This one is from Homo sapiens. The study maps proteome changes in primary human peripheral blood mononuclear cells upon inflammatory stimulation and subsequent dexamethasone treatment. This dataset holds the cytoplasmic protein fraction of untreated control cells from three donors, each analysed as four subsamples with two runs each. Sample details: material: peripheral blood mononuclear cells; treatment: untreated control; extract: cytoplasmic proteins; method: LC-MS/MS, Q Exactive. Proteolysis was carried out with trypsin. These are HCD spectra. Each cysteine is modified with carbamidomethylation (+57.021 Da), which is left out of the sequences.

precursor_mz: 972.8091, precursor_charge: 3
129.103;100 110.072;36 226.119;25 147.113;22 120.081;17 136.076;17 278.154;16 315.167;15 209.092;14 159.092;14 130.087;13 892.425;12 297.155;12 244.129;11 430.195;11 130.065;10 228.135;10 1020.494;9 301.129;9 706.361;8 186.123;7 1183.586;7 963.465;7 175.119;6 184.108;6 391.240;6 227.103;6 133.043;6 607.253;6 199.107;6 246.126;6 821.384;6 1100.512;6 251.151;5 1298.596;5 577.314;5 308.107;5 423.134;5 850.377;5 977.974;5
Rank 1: DKADFCIIHYAGKVDYKADEWLMK
Estimated confidence: very strong, 99%
Modifications: only the fixed ones
Chemical formula: C133H198N32O38S2
Calculated mass: 2915.3986 Da
Backbone bonds with an ion: 15 of 23
Precursor neutral mass: 2915.405 Da
Order not shown by the fragments: D1-K2, F5-I7, Y10-V14, Y16-K17
What each peak is:
110.072  imm H
120.081  imm F
129.103  y1-H2O
130.087  y1-NH3
133.043  imm C(cam)
136.076  imm Y
147.113  y1
159.092  imm W
186.123  int. GK
226.119  b2-H2O
227.103  b2-NH3
244.129  b2
251.151  int. IH
278.154  y2
297.155  b3-H2O
301.129  int. HY
308.107  int. FC
315.167  b3
391.240  y3
423.134  int. DFC
430.195  b4
577.314  y4
706.361  y5
821.384  y6
850.377  b7
892.425  y7
963.465  b8
1100.512  b9
1183.586  y9
1298.596  y10